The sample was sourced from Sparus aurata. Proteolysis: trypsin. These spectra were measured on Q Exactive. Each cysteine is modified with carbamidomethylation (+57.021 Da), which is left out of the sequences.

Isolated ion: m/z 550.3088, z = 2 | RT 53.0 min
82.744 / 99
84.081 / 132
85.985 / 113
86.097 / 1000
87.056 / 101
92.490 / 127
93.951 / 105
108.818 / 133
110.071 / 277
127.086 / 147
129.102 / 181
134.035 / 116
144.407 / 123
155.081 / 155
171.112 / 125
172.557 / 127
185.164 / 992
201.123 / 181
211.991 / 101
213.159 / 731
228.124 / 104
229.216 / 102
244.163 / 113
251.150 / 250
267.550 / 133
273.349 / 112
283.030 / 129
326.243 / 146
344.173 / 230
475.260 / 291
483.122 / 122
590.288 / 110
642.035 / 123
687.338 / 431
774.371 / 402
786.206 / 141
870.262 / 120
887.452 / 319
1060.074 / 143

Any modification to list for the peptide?
Modifications to report: none.

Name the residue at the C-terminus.
That is arginine (R).

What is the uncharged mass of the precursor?
A neutral mass of 1098.603 Da follows from (m/z − 1.00728) × 2.

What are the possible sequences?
{"LVISPDGGVSR": "99%"}

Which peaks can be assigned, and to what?
475.260 y5+, 590.288 y6+, 687.338 y7+, 344.173 y7++, 774.371 y8+, 887.452 y9+, 213.159 b2+, 326.243 b3+, 185.164 a2+, 201.123 int. IS, 86.097 immonium L/I